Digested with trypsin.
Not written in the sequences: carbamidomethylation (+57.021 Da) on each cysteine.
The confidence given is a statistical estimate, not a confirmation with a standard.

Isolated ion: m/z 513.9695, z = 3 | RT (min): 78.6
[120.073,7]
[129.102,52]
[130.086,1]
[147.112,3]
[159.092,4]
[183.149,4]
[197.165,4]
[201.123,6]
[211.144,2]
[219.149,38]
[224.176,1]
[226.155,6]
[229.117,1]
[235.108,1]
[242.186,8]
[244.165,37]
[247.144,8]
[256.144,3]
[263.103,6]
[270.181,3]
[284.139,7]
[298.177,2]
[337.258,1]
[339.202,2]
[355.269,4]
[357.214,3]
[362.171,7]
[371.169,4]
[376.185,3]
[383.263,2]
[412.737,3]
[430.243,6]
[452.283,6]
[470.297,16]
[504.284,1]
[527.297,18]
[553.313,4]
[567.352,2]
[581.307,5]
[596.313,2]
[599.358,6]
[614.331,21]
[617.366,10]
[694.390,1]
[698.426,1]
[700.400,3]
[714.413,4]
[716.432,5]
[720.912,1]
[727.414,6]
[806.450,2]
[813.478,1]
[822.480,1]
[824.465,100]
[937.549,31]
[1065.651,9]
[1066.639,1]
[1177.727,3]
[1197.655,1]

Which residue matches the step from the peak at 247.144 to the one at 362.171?
The residue matching the gap of 115.027 is aspartate (D), residue mass 115.027.

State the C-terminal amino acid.
K, lysine.

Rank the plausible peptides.
1) VFDIKLPISPWPK [0.99]

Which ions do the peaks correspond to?
147.112 is y1 | 244.165 is y2 | 430.243 is y3 | 527.297 is y4 | 614.331 is y5 | 727.414 is y6 | 824.465 is y7 | 412.737 is y7++ | 937.549 is y8 | 1065.651 is y9 | 720.912 is y12++ | 247.144 is b2 | 362.171 is b3 | 716.432 is b6 | 813.478 is b7 | 129.102 is y1-H2O | 130.086 is y1-NH3 | 226.155 is y2-H2O | 596.313 is y5-H2O | 806.450 is y7-H2O | 698.426 is b6-H2O | 219.149 is a2 | 183.149 is internal LP-CO | 201.123 is internal IS | 211.144 is internal LP | 229.117 is internal DI | 235.108 is internal FD-CO | 242.186 is internal IK | 256.144 is internal PW-CO | 263.103 is internal FD | 284.139 is internal PW | 298.177 is internal PIS | 355.269 is internal IKL | 357.214 is internal DIK | 371.169 is internal SPW | 376.185 is internal FDI | 470.297 is internal DIKL | 504.284 is internal FDIK | 581.307 is internal PISPW | 159.092 is W immonium

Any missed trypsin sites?
Cleavage did not occur after K5; the total is 1.

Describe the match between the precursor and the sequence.
Calculation gives m/z 513.9693, hence an error of +0.4 ppm.

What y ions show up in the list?
y1, y2, y3, y4, y5, y6, y7, y8, y9 and y12.